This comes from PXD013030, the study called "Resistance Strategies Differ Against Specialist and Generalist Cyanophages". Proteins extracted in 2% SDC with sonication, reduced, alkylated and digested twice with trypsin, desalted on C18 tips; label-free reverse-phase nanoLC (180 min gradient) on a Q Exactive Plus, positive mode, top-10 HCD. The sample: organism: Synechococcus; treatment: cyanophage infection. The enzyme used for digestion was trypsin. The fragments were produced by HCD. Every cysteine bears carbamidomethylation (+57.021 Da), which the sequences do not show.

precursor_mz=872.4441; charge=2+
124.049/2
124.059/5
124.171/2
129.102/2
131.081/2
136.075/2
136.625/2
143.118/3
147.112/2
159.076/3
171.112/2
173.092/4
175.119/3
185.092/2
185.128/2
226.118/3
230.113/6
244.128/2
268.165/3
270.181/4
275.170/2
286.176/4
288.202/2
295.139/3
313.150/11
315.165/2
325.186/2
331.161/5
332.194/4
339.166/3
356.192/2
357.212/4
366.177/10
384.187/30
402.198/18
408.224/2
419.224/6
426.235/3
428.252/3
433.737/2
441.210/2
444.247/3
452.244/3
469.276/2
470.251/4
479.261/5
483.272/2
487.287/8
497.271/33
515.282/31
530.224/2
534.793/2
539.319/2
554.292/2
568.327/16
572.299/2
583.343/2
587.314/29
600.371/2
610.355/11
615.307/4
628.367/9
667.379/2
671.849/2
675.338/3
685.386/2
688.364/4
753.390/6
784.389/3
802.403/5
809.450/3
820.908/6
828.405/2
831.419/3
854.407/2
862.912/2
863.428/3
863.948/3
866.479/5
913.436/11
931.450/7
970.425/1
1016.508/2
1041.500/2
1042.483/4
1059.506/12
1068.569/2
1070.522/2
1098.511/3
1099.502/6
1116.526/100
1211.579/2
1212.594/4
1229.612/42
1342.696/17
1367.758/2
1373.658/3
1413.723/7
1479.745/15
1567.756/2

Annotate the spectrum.
y1 +K (147.112), y3 +GA (275.170), y4 +G (332.194), y5 +S (419.224), y7 +PA (587.314), y8 +T (688.364), y9 +N (802.403), y10 +T[Formyl] (931.450), y11 +Q (1059.506), y12 +G (1116.526), y13 +I (1229.612), y13^2 (615.307), y14 +L (1342.696), y14^2 (671.849), y15 +A (1413.723), b2 +SA (159.076), b3 +A (230.113), b4 +T (331.161), b5 +A (402.198), b6 +L (515.282), b7 +I (628.367), b8 +G (685.386), y1-H2O (129.102), y4-NH3 (315.165), y9-H2O (784.389), y10-H2O (913.436), y11-H2O (1041.500), y11-NH3 (1042.483), y12-H2O (1098.511), y12-NH3 (1099.502), y13-NH3 (1212.594), b4-H2O (313.150), b5-H2O (384.187), b6-H2O (497.271), b7-H2O (610.355), b8-H2O (667.379), a2 (131.081), a6 (487.287), a7 (600.371), IG-CO internal (143.118), IG internal (171.112), AT internal (173.092), AL internal (185.128), AAT-H2O internal (226.118), AAT internal (244.128), TAL-H2O internal (268.165), TAL internal (286.176), ATAL internal (357.212), PASGGA internal (441.210)

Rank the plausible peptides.
SAATALIGQT[Formyl]NTPASGGAK (fairly high, 90%)

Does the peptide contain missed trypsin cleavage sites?
Count: 0.

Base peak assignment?
The ion at m/z 1116.526 is y12, corresponding to the last 12 residues (GQTNTPASGGAK), charge 1+.

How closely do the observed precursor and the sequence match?
Against the calculated m/z of 872.4472, the error is -3.6 ppm.